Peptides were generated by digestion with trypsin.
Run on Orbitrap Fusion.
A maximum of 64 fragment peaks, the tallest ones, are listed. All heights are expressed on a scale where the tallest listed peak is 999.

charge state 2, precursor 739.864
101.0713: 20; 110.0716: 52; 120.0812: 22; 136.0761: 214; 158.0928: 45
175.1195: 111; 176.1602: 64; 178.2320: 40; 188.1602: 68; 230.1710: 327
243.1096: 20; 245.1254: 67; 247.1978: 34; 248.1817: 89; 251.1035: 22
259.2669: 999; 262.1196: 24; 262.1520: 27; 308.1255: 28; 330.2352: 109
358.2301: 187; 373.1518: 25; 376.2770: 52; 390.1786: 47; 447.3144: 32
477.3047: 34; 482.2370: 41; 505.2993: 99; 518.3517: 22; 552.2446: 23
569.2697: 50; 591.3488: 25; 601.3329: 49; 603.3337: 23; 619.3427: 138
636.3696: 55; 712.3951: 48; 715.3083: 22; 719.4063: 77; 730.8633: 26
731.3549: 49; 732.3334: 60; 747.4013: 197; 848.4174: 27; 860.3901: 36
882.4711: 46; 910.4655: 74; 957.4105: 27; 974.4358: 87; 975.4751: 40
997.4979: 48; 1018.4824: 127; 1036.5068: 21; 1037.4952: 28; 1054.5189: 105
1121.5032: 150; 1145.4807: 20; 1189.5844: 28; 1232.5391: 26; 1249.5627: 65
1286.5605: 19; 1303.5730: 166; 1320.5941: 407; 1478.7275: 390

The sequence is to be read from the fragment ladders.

The 2+ precursor at m/z 739.864 corresponds to a neutral mass of 1477.713 Da.

y series, read from the C-terminus, starting from water plus a proton (19.018):
y1 175.1195: +156.1017 = R
y2 262.1520: +87.0325 = S
y4 482.2370: +220.0850 = a gap consistent with G + Y
y5 569.2697: +87.0327 = S
y6 732.3334: +163.0637 = Y
y7 860.3901: +128.0567 = Q
y8 974.4358: +114.0457 = N
y9 1121.5032: +147.0674 = F
Gap from the last y ion to MH+: 357.22 = Q with the terminal +229.16

b series | from N-terminus | start H+ (1.007):
b1 358.2301: +357.2228 = Q with the terminal +229.16
b2 505.2993: +147.0692 = F
b3 619.3427: +114.0434 = N
b4 747.4013: +128.0586 = Q
b5 910.4655: +163.0642 = Y
b6 997.4979: +87.0324 = S
b7 1054.5189: +57.0210 = G
(MH+ - H2O) less the final b ion: 406.19 = a stretch of undetermined residues

From b 1054.5189, y 262.1520 and the neutral mass: 163.06 = Y

It matches (tmt)-QFNQYSGYSR, which is 1477.715 Da by calculation.

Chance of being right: 0.99
Fragment annotation:
1478.7275 → precursor
230.1710 → cleaved tag
136.0761 → immonium Y
747.4013 → b4
358.2301 → b1
1121.5032 → y9
619.3427 → b3
175.1195 → y1
330.2352 → a1
1054.5189 → b7
505.2993 → b2
974.4358 → y8
719.4063 → a4
910.4655 → b5
245.1254 → y2-NH3
732.3334 → y6
569.2697 → y5
731.3549 → precursor-NH3²⁺
601.3329 → b3-H2O
997.4979 → b6
390.1786 → FNQ internal
882.4711 → a5
158.0928 → y1-NH3
482.2370 → y4
860.3901 → y7
477.3047 → a2
1037.4952 → b7-NH3
308.1255 → YSG internal
957.4105 → y8-NH3
262.1520 → y2
730.8633 → precursor-H2O²⁺
591.3488 → a3
552.2446 → y5-NH3
120.0812 → immonium F
715.3083 → y6-NH3
1036.5068 → b7-H2O
101.0713 → immonium Q